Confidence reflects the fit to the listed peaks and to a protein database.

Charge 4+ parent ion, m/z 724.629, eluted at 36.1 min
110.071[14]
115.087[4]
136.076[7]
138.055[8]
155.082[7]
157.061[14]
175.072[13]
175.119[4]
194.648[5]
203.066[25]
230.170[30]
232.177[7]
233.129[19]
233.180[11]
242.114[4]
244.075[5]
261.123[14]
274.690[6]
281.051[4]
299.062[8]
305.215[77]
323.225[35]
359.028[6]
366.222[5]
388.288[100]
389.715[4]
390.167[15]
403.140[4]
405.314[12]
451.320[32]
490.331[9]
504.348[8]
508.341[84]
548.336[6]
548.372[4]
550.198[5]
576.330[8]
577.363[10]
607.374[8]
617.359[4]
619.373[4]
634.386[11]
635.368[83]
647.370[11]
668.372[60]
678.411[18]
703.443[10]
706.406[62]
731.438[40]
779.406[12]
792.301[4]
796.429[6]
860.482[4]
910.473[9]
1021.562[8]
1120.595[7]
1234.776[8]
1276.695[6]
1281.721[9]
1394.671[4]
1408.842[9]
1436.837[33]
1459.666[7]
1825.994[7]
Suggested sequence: SDK(+304.21)APGSGK(+304.21)PYEC(+57.02)NQC(+57.02)GK(+304.21) [0.99]
Modifications: a TMTpro tag on K3, a TMTpro tag on K9, carbamidomethylation on C13, carbamidomethylation on C16 and a TMTpro tag on K18; Bond coverage: 11 of 17; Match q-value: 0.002; From protein: Zinc finger protein 37 (Zfp37, O88553); Location: 247-264; Protein's organism: Rattus norvegicus
Annotation: 508.341 (y2) | 635.368 (b3) | 305.215 (intact tag) | 706.406 (b4) | 668.372 (y3) | 731.438 (int(PGSGK(+304.21))) | 1436.837 (b9) | 451.320 (y1) | 203.066 (b2) | 233.129 (int(PY-28)) | 678.411 (a4) | 390.167 (int(PYE)) | 261.123 (int(PY)) | 175.072 (a2) | 779.406 (y4-17) | 634.386 (int(GSGK(+304.21))) | 577.363 (int(SGK(+304.21))) | 910.473 (y5) | 1408.842 (a9) | 490.331 (y2-18) | 607.374 (a3) | 504.348 (int(K(+304.21)A)) | 1459.666 (y9) | 136.076 (immonium Y) | 1825.994 (b12) | 155.082 (int(PG)) | 548.336 (int(DK(+304.21))) | 796.429 (y4) | 550.198 (int(PYEC(+57.02))) | 242.114 (int(PGS)) | 403.140 (int(C(+57.02)NQ)) | 792.301 (int(PYEC(+57.02)NQ)) | 617.359 (b3-18) | 619.373 (int(DK(+304.21)A)) | 860.482 (b6)

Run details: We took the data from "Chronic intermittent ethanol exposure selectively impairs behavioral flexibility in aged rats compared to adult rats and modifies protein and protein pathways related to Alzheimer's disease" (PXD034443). Sample species: Rattus norvegicus. The sample: material: hippocampus; time: young adult (8 weeks old at start); tmt mix: ethanol gavage and water gavage rats; fraction: 2. The protease here was trypsin. The measurements were made on Q Exactive HF.